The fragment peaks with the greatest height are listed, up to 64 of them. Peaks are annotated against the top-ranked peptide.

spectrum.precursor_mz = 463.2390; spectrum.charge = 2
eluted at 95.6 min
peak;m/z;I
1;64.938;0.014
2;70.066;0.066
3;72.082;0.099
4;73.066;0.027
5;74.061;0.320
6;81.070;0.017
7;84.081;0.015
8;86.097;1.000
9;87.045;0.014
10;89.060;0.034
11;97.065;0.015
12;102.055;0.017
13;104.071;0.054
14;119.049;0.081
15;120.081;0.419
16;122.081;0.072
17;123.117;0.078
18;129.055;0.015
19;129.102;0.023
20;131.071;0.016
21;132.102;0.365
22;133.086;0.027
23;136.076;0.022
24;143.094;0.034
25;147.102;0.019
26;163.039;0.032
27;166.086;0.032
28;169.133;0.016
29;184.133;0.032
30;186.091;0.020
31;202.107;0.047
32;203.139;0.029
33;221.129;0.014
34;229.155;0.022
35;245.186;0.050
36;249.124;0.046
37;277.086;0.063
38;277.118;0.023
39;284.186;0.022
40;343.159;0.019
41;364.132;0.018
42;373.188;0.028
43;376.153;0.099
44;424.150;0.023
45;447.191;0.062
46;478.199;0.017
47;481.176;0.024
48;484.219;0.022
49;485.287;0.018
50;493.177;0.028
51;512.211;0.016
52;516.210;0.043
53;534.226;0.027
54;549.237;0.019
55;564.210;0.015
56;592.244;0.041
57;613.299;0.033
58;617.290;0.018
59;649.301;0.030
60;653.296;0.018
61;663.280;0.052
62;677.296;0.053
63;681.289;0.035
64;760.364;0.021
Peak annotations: {"132.102": "y1", "245.186": "y2", "277.086": "b2", "376.153": "b3", "447.191": "b4", "534.226": "b5", "681.289": "b6", "516.210": "b5-H2O", "617.290": "b6-CH4SO", "663.280": "b6-H2O", "653.296": "a6", "72.082": "imm(V)", "86.097": "imm(L/I)", "102.055": "imm(E)", "120.081": "imm(F)"}
Proposed sequence: M[Oxidation]EVASFLL 99%
Mods: oxidation on M1; Formula: C42H68N8O13S; Mass error: +0.9 ppm; Intensity explained: 58%; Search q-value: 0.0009; Source protein: Cell division cycle protein 20 homolog (CDC20, Q12834); Position in protein: 88-95; Organism: Homo sapiens

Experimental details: Taxon: Homo sapiens. The study asks how the aminopeptidase ERAP2 shapes the peptide repertoire presented by HLA-B*40:02, an MHC class I allele linked to ankylosing spondylitis. HLA-B*40:02-bound peptides from wild-type and CRISPR ERAP2-knockout C1R-B*40:02 transfectant cells were compared by label-free quantitative LC-MS/MS, with three independent preparations per cell line. Recorded for this sample: strain: HMy2.C1R transfected with HLA-B*40:02; material: B lymphoblastoid cells; extract: HLA class I-bound peptides (W6/32 immunoaffinity, acid elution). The peptides were measured without protease digestion. The measurements used Q Exactive as the mass spectrometer and HCD for fragmentation.